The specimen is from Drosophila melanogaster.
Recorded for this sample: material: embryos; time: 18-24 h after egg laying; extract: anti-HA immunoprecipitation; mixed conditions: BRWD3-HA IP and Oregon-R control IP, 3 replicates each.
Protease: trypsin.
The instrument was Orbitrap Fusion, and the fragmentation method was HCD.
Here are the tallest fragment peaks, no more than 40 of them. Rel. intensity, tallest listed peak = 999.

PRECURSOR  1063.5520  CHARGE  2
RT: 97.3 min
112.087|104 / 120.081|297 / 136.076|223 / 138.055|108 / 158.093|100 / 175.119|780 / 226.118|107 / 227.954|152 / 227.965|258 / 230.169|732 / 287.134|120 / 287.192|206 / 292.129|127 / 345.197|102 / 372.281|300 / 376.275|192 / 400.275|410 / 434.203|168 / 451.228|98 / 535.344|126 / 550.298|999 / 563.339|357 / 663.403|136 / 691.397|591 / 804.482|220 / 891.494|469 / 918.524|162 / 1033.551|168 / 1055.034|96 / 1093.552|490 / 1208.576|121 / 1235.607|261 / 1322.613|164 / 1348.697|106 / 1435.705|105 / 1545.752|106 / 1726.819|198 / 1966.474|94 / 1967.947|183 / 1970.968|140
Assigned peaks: 175.119 (y1), 451.228 (y3), 550.298 (y4), 891.494 (y7), 1093.552 (y9), 1208.576 (y10), 1322.613 (y11), 1435.705 (y12), 1726.819 (y14), 287.192 (b1), 400.275 (b2), 563.339 (b3), 691.397 (b4), 804.482 (b5), 918.524 (b6), 1033.551 (b7), 1235.607 (b9), 1348.697 (b10), 158.093 (y1-NH3), 287.134 (y2-NH3), 434.203 (y3-NH3), 1545.752 (y13-H2O), 372.281 (a2), 535.344 (a3), 663.403 (a4), 1055.034 (parent-NH3^2+), 292.129 (YQ internal), 112.087 (imm. R-NH3), 120.081 (imm. F), 136.076 (imm. Y), 230.169 (cleaved tag)
Top hit: (tmt)-GLYQLNDSDLLDVFER
ID confidence: very high, 99%
Modified residues: a TMT 6/10/11-plex tag on the N-terminus; Formula: C92[13C]4H149N22[15N]O31; Calculated monoisotopic mass: 2125.0894 Da; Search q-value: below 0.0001; Order not fixed by the main ion series: S8-D9, L11-D12, F14-E15